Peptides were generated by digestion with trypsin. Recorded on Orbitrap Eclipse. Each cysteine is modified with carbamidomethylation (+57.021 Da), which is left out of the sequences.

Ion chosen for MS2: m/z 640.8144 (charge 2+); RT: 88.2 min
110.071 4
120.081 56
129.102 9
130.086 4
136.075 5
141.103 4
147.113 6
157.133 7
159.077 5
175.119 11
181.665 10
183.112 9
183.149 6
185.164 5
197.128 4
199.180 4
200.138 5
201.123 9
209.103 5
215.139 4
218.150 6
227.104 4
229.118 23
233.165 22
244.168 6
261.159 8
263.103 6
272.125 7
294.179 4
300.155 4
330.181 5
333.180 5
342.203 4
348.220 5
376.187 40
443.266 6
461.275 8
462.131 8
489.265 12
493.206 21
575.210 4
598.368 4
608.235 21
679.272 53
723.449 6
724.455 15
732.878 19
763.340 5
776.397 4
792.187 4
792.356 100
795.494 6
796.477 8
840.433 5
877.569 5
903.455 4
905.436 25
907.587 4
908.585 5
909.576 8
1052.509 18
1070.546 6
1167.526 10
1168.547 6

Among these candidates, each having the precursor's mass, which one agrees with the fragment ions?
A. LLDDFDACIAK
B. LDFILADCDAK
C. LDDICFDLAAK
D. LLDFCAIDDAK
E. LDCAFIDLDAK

LDFILADCDAK, listed as B.

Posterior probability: 99%
Ions assigned: y1+ (147.113); y2+ (218.150); y3+ (333.180); y4+ (493.206); y5+ (608.235); y6+ (679.272); y7+ (792.356); y8+ (905.436); y9+ (1052.509); y10+ (1167.526); b2+ (229.118); b3+ (376.187); b4+ (489.265); y1-H2O+ (129.102); y1-NH3+ (130.086); y2-H2O+ (200.138); a2+ (201.123); a4+ (461.275); internal-FI-CO (233.165); internal-FI (261.159); internal-DF (263.103); internal-LAD (300.155); internal-ADCD (462.131); F immonium (120.081)